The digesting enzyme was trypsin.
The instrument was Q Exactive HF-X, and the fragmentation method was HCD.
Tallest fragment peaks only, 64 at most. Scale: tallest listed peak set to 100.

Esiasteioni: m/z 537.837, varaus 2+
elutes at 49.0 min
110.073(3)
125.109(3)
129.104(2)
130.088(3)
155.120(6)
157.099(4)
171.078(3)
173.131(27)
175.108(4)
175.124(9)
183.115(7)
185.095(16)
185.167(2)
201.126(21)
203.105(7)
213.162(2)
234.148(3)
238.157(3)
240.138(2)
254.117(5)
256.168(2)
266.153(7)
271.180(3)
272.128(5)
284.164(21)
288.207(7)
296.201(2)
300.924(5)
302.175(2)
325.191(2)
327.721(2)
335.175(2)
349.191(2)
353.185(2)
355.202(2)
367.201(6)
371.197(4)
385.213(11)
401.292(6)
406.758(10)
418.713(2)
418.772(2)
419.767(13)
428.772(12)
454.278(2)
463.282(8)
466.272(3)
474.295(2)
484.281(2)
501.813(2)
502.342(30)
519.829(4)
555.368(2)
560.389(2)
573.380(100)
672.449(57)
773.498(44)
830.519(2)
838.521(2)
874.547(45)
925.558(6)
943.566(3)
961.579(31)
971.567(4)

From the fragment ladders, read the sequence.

The 2+ precursor at m/z 537.837 corresponds to a neutral mass of 1073.659 Da.

y ladder (C-terminus first), start = water + proton (19.018):
y1 175.124: +156.106 = R
y2 288.207: +113.083 = L/I
y3 401.292: +113.085 = L/I
y4 502.342: +101.050 = T
y5 573.380: +71.038 = A
y6 672.449: +99.069 = V
y7 773.498: +101.049 = T
y8 874.547: +101.049 = T
y9 961.579: +87.032 = S
Step from the final y ion to the whole peptide (MH+): 113.09 = L/I

The b series is read from the N-terminus and starts from a proton (1.007):
b2 201.126: +200.119 = a gap that may be L/I + S, or T + V (this step gives no order)
b3 302.175: +101.049 = T

Answer: the peptide is LSTTVATILR, with calculated mass 1073.644 Da. The steps do not tell L from I, so the letters chosen there are not shown by the ladders.

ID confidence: almost certain, 99%
Ion assignments: 175.124 is y1 | 288.207 is y2 | 401.292 is y3 | 502.342 is y4 | 573.380 is y5 | 672.449 is y6 | 773.498 is y7 | 874.547 is y8 | 961.579 is y9 | 201.126 is b2 | 302.175 is b3 | 271.180 is y2-NH3 | 555.368 is y5-H2O | 327.721 is y6-H2O++ | 428.772 is y8-H2O++ | 943.566 is y9-H2O | 183.115 is b2-H2O | 284.164 is b3-H2O | 385.213 is b4-H2O | 484.281 is b5-H2O | 173.131 is a2 | 175.108 is internal-TT-CO | 185.095 is internal-TT-H2O | 203.105 is internal-TT